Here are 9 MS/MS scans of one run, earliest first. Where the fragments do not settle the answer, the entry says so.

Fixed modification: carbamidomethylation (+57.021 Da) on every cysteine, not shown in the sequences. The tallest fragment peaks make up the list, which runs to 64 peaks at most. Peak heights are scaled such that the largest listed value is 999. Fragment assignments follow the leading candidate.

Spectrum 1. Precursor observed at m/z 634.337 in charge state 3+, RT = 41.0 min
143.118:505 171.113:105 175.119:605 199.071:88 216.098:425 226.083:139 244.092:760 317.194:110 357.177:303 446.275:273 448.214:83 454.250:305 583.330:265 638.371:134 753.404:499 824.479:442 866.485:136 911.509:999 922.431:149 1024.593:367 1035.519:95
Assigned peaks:
y1	175.119
y3	317.194
y4	454.250
y6	638.371
y7	753.404
y8	866.485
b2	171.113
b9	922.431
b10	1035.519
a2	143.118
Call: AVQSNHEGVLIDAIHAAR
Certainty: high, 90%
Modifications: none
Formula: C81H133N27O26
Calculated mass: 1899.9915 Da
Bonds covered: 8 of 17
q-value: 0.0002
Protein match: Type II 3-dehydroquinate dehydratase (aroQ, A0ACD4BAY3)
Probably mixed in: NELSGALHGLTR, 2+, precursor 634.34. Ions: b2 244.092, b3 357.177, y4 446.275, y5 583.330, y8 824.479, y9 911.509, y10 1024.593

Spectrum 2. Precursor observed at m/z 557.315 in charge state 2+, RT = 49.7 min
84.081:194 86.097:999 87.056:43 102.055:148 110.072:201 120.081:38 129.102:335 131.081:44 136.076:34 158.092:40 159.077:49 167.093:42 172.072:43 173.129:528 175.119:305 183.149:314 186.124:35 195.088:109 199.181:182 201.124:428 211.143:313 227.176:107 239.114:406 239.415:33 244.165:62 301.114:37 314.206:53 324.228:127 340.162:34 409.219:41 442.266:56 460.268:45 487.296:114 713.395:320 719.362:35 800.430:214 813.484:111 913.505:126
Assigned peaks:
y1	175.119
y4	487.296
y6	713.395
y7	800.430
y8	913.505
b2	201.124
b3	314.206
y1-NH3	158.092
a2	173.129
LL-CO internal	199.181
LL internal	227.176
L/I immonium	86.097
E immonium	102.055
Call: SLLSPELQAR
Certainty: very high, 98%
Modifications: none
Formula: C48H84N14O16
Calculated mass: 1112.6190 Da
Bonds covered: 5 of 9
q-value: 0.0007

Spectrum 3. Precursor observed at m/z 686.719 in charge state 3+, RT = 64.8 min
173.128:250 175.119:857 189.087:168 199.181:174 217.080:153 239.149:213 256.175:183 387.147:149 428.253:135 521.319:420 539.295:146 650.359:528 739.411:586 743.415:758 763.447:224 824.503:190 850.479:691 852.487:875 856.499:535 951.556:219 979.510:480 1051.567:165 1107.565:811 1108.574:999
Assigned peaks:
y1	175.119
y4	521.319
y5	650.359
y6	763.447
y7	850.479
y8	979.510
y10	1107.565
b2	256.175
b5	539.295
b7	739.411
b8	852.487
b9	951.556
b2-NH3	239.149
ES-CO internal	189.087
ES internal	217.080
y10 13C	1108.574
Call: VRPGELSLVGAESIEAFKR
Certainty: very high, 99%
Modifications: none
Formula: C91H152N26O28
Calculated mass: 2057.1269 Da
Bonds covered: 11 of 18
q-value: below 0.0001

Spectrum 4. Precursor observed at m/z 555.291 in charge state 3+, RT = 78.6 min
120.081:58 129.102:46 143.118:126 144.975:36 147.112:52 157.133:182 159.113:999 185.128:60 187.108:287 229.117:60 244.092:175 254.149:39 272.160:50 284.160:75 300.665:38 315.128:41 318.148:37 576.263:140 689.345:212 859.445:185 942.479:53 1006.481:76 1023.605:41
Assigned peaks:
y1	147.112
y5	576.263
y6	689.345
y8	859.445
y9	1006.481
b2	187.108
y1-H2O	129.102
a2	159.113
LA-CO internal	157.133
LA internal	185.128
LD internal	229.117
EN internal	244.092
SLA-H2O internal	254.149
SLA internal	272.160
ENA internal	315.128
AVM(+15.99) internal	318.148
Call: SVTSLAVM(+15.99)GLLDENAK
Certainty: high, 90%
Modifications: oxidation on M8
Formula: C70H122N18O26S
Calculated mass: 1662.8498 Da
Bonds covered: 6 of 15
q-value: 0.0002

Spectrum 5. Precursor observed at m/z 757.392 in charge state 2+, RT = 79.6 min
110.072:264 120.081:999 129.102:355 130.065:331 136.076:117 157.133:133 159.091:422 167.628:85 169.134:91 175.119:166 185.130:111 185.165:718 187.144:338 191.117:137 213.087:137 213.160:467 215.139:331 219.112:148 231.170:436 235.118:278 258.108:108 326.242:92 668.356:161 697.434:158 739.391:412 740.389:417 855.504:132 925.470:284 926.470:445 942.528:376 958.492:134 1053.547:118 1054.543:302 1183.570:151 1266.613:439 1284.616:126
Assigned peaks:
y2	231.170
y9	1054.543
b2	219.112
b6	668.356
b7	739.391
b8	925.470
b9	1053.547
y2-H2O	213.160
b11-NH3	1266.613
a2	191.117
TL-CO internal	187.144
TL internal	215.139
QE internal	258.108
H immonium	110.072
F immonium	120.081
W immonium	159.091
Call: FAQLHAAWQETLV
Certainty: very high, 99%
Modifications: none
Formula: C71H104N18O19
Calculated mass: 1512.7725 Da
Bonds covered: 7 of 12
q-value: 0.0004

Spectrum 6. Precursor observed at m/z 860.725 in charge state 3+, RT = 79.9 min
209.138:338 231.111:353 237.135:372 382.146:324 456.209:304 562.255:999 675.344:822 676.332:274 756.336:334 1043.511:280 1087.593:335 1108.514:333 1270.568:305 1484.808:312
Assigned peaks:
y5	562.255
y6	675.344
y11	1270.568
b3	382.146
b6	756.336
y10-CH4SO	1043.511
PTQE internal	456.209
Call: M(+15.99)SFFVQPTQEVYEGM(+15.99)VIGENSR
Certainty: low, 60%
Next best: another sequence or form - low, 40%

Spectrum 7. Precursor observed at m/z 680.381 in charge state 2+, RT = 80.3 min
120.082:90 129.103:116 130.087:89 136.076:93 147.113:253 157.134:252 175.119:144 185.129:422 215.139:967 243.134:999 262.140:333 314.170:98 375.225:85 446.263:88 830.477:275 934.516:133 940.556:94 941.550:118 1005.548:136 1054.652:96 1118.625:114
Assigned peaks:
y1	147.113
y2	262.140
y3	375.225
y4	446.263
b2	243.134
y1-H2O	129.103
y1-NH3	130.087
a2	215.139
IA-CO internal	157.134
IA internal	185.129
EIA internal	314.170
Call: LEIALM(+15.99)NLALDK
Certainty: high, 90%
Modifications: oxidation on M6
Formula: C60H106N14O19S
Calculated mass: 1358.7479 Da
Bonds covered: 5 of 11
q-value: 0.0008
Protein match: Serine--tRNA ligase (serS, A0AAD3X2E1)

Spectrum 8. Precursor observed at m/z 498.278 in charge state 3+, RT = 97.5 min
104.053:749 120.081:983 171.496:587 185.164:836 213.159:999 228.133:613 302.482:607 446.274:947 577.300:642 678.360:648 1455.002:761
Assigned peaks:
y4	446.274
y6	678.360
b2	213.159
a2	185.164
VQ internal	228.133
M immonium	104.053
F immonium	120.081
Call: VIVQFVETMTGIR
Certainty: high, 90%
Modifications: none
Formula: C67H113N17O19S
Calculated mass: 1491.8119 Da
Bonds covered: 3 of 12
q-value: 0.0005

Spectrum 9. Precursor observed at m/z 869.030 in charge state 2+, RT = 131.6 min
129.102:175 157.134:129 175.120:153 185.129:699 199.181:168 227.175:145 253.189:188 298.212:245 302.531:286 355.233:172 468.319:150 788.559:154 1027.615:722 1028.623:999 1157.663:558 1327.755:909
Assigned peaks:
y1	175.120
y9	1027.615
b2	185.129
b3	298.212
b5	468.319
a2	157.134
ALLG internal	355.233
Call: LALLGLEPLLTELSVR
Certainty: high, 90%
Modifications: none
Formula: C80H141N19O23
Calculated mass: 1736.0448 Da
Bonds covered: 5 of 15
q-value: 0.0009

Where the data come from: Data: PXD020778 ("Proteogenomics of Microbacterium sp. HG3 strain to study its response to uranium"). In terms of species, the sample is from Microbacterium sp. Conditions of this sample: strain: HG3. Protease: trypsin. MS used: Q Exactive HF.